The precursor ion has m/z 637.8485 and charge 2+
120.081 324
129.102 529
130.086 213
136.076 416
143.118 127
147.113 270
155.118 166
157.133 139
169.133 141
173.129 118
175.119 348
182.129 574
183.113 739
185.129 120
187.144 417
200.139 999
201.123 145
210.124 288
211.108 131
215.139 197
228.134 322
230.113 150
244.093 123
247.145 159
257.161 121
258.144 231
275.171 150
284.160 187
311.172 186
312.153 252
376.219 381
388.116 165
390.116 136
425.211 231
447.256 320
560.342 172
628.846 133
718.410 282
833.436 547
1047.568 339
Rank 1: QVTIDSALATQK
Reliability: near certain
PTMs: none | Theoretical neutral mass: 1273.6878 Da | Error: -4.2 ppm | Intensity explained: 72% | Backbone bonds with an ion: 8 of 11 | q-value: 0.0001 | From protein: Isocitrate dehydrogenase [NADP], mitochondrial (Idh2, P54071) | Organism: Mus musculus | Peptide ends: one end was not made by the enzyme
Peaks accounted for: 147.113 is y1, 275.171 is y2, 376.219 is y3, 447.256 is y4, 560.342 is y5, 718.410 is y7, 833.436 is y8, 1047.568 is y10, 228.134 is b2, 129.102 is y1-H2O, 130.086 is y1-NH3, 257.161 is y2-H2O, 258.144 is y2-NH3, 210.124 is b2-H2O, 211.108 is b2-NH3, 311.172 is b3-H2O, 312.153 is b3-NH3, 200.139 is a2, 628.846 is parent-H2O++, 157.133 is AL-CO internal, 173.129 is VT-CO internal, 183.113 is VT-H2O internal, 185.129 is AL internal, 187.144 is TI-CO internal, 201.123 is VT internal, 215.139 is TI internal, 230.113 is TQ internal

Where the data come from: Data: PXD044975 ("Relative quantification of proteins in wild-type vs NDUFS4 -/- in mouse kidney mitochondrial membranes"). Organism of origin: Mus musculus. Peptides were produced with trypsin as the protease. Fragmentation by HCD; spectra measured on Q Exactive HF.